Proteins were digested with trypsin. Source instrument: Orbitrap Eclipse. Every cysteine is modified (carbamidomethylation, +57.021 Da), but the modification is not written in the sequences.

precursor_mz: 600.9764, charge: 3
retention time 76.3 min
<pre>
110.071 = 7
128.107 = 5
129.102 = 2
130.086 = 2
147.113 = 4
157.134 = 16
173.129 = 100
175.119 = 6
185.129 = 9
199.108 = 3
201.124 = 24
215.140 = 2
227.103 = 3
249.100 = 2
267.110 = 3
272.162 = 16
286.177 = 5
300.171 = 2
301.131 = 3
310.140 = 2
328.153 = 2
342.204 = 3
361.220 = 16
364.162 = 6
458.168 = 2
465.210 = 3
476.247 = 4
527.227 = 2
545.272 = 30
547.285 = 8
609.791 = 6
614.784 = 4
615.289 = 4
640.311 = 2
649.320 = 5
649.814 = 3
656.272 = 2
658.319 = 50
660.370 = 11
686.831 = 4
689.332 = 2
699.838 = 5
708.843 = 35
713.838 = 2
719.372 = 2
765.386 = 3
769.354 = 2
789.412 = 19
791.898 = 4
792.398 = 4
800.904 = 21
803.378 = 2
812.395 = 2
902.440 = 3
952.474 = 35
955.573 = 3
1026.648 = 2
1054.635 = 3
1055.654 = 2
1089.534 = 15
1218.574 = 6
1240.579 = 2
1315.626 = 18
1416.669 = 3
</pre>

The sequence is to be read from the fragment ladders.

The precursor, m/z 600.9764 with charge state 3+, has neutral mass 1799.907 Da.

y-ion series, C-terminus onward, starting at 19.018 (water plus a proton):
y1 175.119: +156.101 = R
y3 361.220: +186.101 = a gap (could be S + V, in either order)
y4 476.247: +115.027 = D
y5 547.285: +71.038 = A
y6 660.370: +113.085 = L/I
y7 789.412: +129.042 = E
y8 952.474: +163.062 = Y
y9 1089.534: +137.060 = H
y10 1218.574: +129.040 = E
y11 1315.626: +97.052 = P
y12 1416.669: +101.043 = T
MH+ exceeds the last y ion by 384.25, corresponding to a gap, not read here

b ions: N-terminus first, starting mass one proton (1.007):
b2 201.124: +200.117 = a gap (could be L/I + S, or T + V, in either order)
b3 272.162: +71.038 = A

Given the precursor mass, the b ion at 272.162 and the y ion at 1416.669 break bonds that are 113.09 apart: L/I

These steps get as far as (200.117 Da)ALTPEHYELAD(186.101 Da)R, leaving the gaps open. Mass does not tell L from I, so L stands for either.

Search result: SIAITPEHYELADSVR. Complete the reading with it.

SI weighs 200.116, for the gap of 200.117.
SV weighs 186.100, for the gap of 186.101.
Calculated mass 1799.905 Da; observed 1799.907 Da.

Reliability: almost certain, 99%
Annotated peaks:
110.071,immonium H
157.134,int(IA-CO)
173.129,a(2)
175.119,y(1)
185.129,int(IA)
199.108,int(TP)
201.124,b(2)
215.140,int(IT)
227.103,int(PE)
249.100,int(EH-H2O)
267.110,int(EH)
272.162,b(3)
286.177,int(AIT)
301.131,int(HY)
310.140,int(TPE-H2O)
328.153,int(TPE)
361.220,y(3)
364.162,int(PEH)
465.210,int(TPEH)
476.247,y(4)
527.227,int(PEHY)
545.272,y(9)²⁺
547.285,y(5)
609.791,y(10)²⁺
649.320,y(11)-H2O²⁺
656.272,int(PEHYE)
658.319,y(11)²⁺
660.370,y(6)
699.838,y(12)-H2O²⁺
708.843,y(12)²⁺
765.386,y(13)²⁺
769.354,int(PEHYEL)
789.412,y(7)
791.898,y(14)-H2O²⁺
792.398,y(14)-NH3²⁺
800.904,y(14)²⁺
952.474,y(8)
1089.534,y(9)
1218.574,y(10)
1315.626,y(11)
1416.669,y(12)